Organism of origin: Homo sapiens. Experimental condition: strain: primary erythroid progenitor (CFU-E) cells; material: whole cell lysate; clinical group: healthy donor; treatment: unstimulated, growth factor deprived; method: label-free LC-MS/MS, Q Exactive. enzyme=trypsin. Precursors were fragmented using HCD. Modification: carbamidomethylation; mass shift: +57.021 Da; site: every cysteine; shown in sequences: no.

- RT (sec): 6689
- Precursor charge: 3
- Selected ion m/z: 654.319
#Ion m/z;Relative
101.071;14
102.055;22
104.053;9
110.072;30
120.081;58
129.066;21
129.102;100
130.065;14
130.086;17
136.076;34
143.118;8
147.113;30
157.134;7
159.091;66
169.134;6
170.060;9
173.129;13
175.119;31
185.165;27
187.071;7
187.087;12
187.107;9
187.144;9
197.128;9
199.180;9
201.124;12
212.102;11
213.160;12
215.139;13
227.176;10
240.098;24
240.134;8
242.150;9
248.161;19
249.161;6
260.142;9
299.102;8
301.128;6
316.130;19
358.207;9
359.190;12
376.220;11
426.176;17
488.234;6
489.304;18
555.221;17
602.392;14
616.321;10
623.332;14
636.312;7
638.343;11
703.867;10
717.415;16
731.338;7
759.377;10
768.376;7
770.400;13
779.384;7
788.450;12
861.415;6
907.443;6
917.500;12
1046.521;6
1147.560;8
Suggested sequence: (-17.03)-QQWEMKTEEADLLQTK - 0.99
Modifications: cyclisation to pyroglutamate on the N-terminus; Formula: C85H133N21O30S; Monoisotopic mass: 1959.9248 Da; Explained intensity: 51%; Cleavages seen: 13 of 15; Source protein: Structural maintenance of chromosomes protein 2 (SMC2, O95347); Protein positions: 717-732; Neutral mass: 1959.935 Da
Ion assignments: 147.113 -> y_1, 248.161 -> y_2, 376.220 -> y_3, 489.304 -> y_4, 602.392 -> y_5, 717.415 -> y_6, 788.450 -> y_7, 917.500 -> y_8, 1046.521 -> y_9, 638.343 -> y_11++, 703.867 -> y_12++, 768.376 -> y_13++, 861.415 -> y_14++, 240.098 -> b_2, 426.176 -> b_3, 555.221 -> b_4, 129.102 -> y_1-H2O, 130.086 -> y_1-NH3, 358.207 -> y_3-H2O, 359.190 -> y_3-NH3, 759.377 -> y_13-H2O++, 212.102 -> a_2, 488.234 -> KTEE internal, 101.071 -> Imm-Q, 102.055 -> Imm-E, 104.053 -> Imm-M, 159.091 -> Imm-W